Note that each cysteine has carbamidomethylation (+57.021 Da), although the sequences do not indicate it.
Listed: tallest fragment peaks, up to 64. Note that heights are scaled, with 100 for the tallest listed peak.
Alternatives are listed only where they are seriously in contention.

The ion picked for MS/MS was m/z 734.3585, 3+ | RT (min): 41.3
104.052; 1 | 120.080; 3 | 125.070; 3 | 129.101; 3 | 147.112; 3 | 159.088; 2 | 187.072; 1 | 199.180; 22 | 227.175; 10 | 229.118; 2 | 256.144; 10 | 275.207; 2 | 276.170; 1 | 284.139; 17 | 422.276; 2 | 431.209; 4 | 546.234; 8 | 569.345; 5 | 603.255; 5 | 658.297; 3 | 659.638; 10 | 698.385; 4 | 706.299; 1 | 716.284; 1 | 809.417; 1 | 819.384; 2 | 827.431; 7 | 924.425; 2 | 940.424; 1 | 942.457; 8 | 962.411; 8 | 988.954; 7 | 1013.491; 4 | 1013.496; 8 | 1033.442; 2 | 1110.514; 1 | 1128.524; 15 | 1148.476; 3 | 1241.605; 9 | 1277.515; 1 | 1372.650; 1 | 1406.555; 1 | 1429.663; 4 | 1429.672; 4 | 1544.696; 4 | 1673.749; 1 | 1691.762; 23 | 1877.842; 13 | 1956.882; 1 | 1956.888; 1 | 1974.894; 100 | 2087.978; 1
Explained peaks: 147.112: y1, 275.207: y2, 422.276: y3, 569.345: y4, 698.385: y5, 827.431: y6, 942.457: y7, 1013.496: y8, 1128.524: y9, 1241.605: y10, 1372.650: y11, 1429.663: y12, 1544.696: y13, 1691.762: y14, 1877.842: y15, 1974.894: y16, 2087.978: y17, 227.175: b2, 129.101: y1-18, 809.417: y6-18, 1110.514: y9-18, 1673.749: y14-18, 1956.882: y16-18, 199.180: a2, 187.072: int. DA, 229.118: int. LD, 256.144: int. PW-28, 276.170: int. FK, 284.139: int. PW, 431.209: int. PWF, 546.234: int. PWFD, 603.255: int. PWFDG, 104.052: imm(M), 120.080: imm(F)
Sequences that fit:
  LLPWFDGMLDADEEFFKK: 99%
PTMs: none
Formula: C105H149N21O29S
Monoisotopic mass: 2200.0551 Da
Explained intensity: 84%
Bond coverage: 17 of 17
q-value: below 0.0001
Order taken from the database: none

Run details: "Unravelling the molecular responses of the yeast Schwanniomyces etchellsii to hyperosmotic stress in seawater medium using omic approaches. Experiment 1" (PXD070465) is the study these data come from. Sample details: organism: Schwanniomyces etchellsii; strain: CECT 11406; material: yeast cells. The sample was digested using trypsin. Instrument | TripleTOF 6600+.